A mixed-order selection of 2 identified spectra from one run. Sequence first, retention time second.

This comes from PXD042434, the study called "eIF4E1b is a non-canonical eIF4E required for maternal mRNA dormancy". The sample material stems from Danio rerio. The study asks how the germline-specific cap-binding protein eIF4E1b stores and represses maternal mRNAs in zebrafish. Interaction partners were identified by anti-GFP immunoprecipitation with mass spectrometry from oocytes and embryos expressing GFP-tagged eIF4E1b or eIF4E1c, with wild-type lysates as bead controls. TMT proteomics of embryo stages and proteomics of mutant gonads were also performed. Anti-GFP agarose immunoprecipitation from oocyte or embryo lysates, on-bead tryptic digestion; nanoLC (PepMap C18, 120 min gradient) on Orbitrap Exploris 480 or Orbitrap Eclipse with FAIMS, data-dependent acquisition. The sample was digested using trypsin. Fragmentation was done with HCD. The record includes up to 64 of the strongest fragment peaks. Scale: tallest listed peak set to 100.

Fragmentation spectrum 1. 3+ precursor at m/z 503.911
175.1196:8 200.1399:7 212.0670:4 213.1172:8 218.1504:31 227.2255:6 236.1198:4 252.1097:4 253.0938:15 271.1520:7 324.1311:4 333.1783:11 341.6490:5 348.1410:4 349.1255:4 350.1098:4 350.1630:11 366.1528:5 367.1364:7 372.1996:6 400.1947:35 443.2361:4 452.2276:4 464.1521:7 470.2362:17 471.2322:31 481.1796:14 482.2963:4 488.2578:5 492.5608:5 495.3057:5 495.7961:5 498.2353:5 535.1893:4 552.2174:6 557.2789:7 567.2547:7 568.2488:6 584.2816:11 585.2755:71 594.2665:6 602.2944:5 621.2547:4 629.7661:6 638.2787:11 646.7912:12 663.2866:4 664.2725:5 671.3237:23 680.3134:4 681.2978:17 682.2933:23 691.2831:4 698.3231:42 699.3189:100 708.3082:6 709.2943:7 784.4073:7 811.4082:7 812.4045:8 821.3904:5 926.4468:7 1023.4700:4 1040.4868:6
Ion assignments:
| m/z | ion |
|---|---|
| 218.1504 | y2 +AK |
| 333.1783 | y3 +D |
| 470.2362 | y4 +H |
| 584.2816 | y5 +N |
| 698.3231 | y6 +N |
| 811.4082 | y7 +I |
| 271.1520 | b2 +RN |
| 400.1947 | b3 +E |
| 471.2322 | b4 +A |
| 236.1198 | b4^2+ |
| 585.2755 | b5 +N |
| 699.3189 | b6 +N |
| 350.1630 | b6^2+ |
| 812.4045 | b7 +I |
| 926.4468 | b8 +N |
| 1040.4868 | b9 +N |
| 646.7912 | b11^2+ +HD |
| 200.1399 | y2-H2O |
| 452.2276 | y4-H2O |
| 680.3134 | y6-H2O |
| 568.2488 | b5-NH3 |
| 682.2933 | b6-NH3 |
| 341.6490 | b6-NH3^2+ |
| 1023.4700 | b9-NH3 |
| 638.2787 | b11-NH3^2+ |
| 372.1996 | a3 |
| 443.2361 | a4 |
| 557.2789 | a5 |
| 671.3237 | a6 |
| 784.4073 | a7 |
| 498.2353 | precursor-NH3^3+ |
| 252.1097 | int(NH) |
| 253.0938 | int(HD) |
| 324.1311 | int(HDA) |
| 366.1528 | int(NNH) |
| 367.1364 | int(NHD) |
| 481.1796 | int(NNHD) |
Top hit: RNEANNINNHDAK
Certainty: 99%
Eluted at 8.4 min

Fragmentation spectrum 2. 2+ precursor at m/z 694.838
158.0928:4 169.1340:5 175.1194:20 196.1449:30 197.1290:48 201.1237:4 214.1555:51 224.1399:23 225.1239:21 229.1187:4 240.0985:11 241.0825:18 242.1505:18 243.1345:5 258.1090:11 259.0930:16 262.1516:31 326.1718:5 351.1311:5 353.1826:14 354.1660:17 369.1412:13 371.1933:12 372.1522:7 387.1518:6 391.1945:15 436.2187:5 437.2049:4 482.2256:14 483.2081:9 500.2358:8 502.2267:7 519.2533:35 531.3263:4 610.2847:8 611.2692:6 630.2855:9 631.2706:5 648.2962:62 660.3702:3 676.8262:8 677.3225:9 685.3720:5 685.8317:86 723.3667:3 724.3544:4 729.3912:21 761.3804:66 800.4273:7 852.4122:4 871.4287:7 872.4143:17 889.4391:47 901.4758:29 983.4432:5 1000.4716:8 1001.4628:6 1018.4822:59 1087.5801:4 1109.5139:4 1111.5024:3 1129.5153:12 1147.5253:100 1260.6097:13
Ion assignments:
| m/z | ion |
|---|---|
| 175.1194 | y1 +R |
| 262.1516 | y2 +S |
| 391.1945 | y3 +E |
| 519.2533 | y4 +Q |
| 648.2962 | y5 +E |
| 761.3804 | y6 +L |
| 889.4391 | y7 +Q |
| 1018.4822 | y8 +E |
| 1147.5253 | y9 +E |
| 1260.6097 | y10 +L |
| 242.1505 | b2 +QL |
| 371.1933 | b3 +E |
| 500.2358 | b4 +E |
| 158.0928 | y1-NH3 |
| 502.2267 | y4-NH3 |
| 630.2855 | y5-H2O |
| 631.2706 | y5-NH3 |
| 871.4287 | y7-H2O |
| 872.4143 | y7-NH3 |
| 436.2187 | y7-H2O^2+ |
| 1000.4716 | y8-H2O |
| 1001.4628 | y8-NH3 |
| 1129.5153 | y9-H2O |
| 224.1399 | b2-H2O |
| 225.1239 | b2-NH3 |
| 353.1826 | b3-H2O |
| 354.1660 | b3-NH3 |
| 482.2256 | b4-H2O |
| 483.2081 | b4-NH3 |
| 610.2847 | b5-H2O |
| 611.2692 | b5-NH3 |
| 723.3667 | b6-H2O |
| 724.3544 | b6-NH3 |
| 852.4122 | b7-H2O |
| 1109.5139 | b9-H2O |
| 214.1555 | a2 |
| 685.8317 | precursor-H2O^2+ |
| 240.0985 | int(EQ-H2O) |
| 241.0825 | int(EE-H2O) |
| 243.1345 | int(LE) |
| 258.1090 | int(EQ) |
| 259.0930 | int(EE) |
| 369.1412 | int(EEQ-H2O) |
| 387.1518 | int(EEQ) |
Top hit: QLEEQLEQESR
Certainty: 99%
Eluted at 47.5 min